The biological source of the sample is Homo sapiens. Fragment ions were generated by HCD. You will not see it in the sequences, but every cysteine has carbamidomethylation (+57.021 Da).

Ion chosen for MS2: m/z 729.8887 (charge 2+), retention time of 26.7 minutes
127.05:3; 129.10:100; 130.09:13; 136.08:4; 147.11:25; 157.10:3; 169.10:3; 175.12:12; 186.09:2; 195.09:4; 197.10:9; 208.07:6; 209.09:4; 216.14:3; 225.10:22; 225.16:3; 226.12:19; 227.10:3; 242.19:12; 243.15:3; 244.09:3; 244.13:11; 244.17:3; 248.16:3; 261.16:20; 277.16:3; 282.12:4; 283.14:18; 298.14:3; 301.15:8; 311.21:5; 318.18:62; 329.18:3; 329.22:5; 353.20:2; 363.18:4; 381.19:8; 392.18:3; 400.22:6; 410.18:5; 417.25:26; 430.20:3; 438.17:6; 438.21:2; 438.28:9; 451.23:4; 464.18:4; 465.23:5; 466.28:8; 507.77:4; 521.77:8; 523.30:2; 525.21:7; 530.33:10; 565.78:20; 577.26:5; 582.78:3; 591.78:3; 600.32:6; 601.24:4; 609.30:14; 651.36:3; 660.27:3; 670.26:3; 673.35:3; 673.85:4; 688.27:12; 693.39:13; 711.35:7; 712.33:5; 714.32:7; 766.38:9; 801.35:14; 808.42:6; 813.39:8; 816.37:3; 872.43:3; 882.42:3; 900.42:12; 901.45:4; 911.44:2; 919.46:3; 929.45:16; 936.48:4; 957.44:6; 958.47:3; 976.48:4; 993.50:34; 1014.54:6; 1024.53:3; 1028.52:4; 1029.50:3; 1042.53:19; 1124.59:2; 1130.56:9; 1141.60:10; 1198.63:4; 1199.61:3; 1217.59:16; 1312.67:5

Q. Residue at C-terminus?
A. K, lysine.

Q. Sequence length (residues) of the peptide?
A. The peptide has 13 residues.

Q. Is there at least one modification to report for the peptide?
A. No modification to report.

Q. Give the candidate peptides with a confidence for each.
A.
- LKSHGQDYLVGNK | firm, 99%

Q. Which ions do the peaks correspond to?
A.
* 129.10 = y1-H2O
* 130.09 = y1-NH3
* 136.08 = Y immonium
* 147.11 = y1
* 157.10 = int(VG)
* 186.09 = int(GQ)
* 195.09 = int(HG)
* 197.10 = int(SH-CO)
* 216.14 = int(KS)
* 225.10 = int(SH)
* 225.16 = b2-NH3
* 242.19 = b2
* 243.15 = y2-H2O
* 244.09 = int(QD)
* 244.13 = y2-NH3
* 261.16 = y2
* 277.16 = int(YL)
* 282.12 = int(SHG)
* 301.15 = y3-NH3
* 311.21 = b3-H2O
* 318.18 = y3
* 329.22 = b3
* 353.20 = int(KSH)
* 392.18 = int(DYL)
* 400.22 = y4-NH3
* 410.18 = int(SHGQ)
* 417.25 = y4
* 438.17 = int(HGQD)
* 438.28 = a4
* 464.18 = int(GQDY)
* 465.23 = b8²⁺
* 466.28 = b4
* 521.77 = b9²⁺
* 523.30 = b5
* 530.33 = y5
* 565.78 = y10²⁺
* 609.30 = y11²⁺
* 651.36 = b6
* 673.35 = y12²⁺
* 673.85 = y12²⁺ M+1
* 693.39 = y6
* 766.38 = b7
* 808.42 = y7
* 911.44 = b8-H2O
* 919.46 = y8-NH3
* 929.45 = b8
* 936.48 = y8
* 976.48 = y9-NH3
* 993.50 = y9
* 1014.54 = a9
* 1024.53 = b9-H2O
* 1042.53 = b9
* 1130.56 = y10
* 1141.60 = b10
* 1198.63 = b11
* 1217.59 = y11
* 1312.67 = b12

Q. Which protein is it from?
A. Glutathione S-transferase A1 (GSTA1, P08263), residues 140 to 152; it is shared, with other genes numbering 1.

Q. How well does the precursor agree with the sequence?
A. Theoretical m/z = 729.8886, thus error = +0.1 ppm.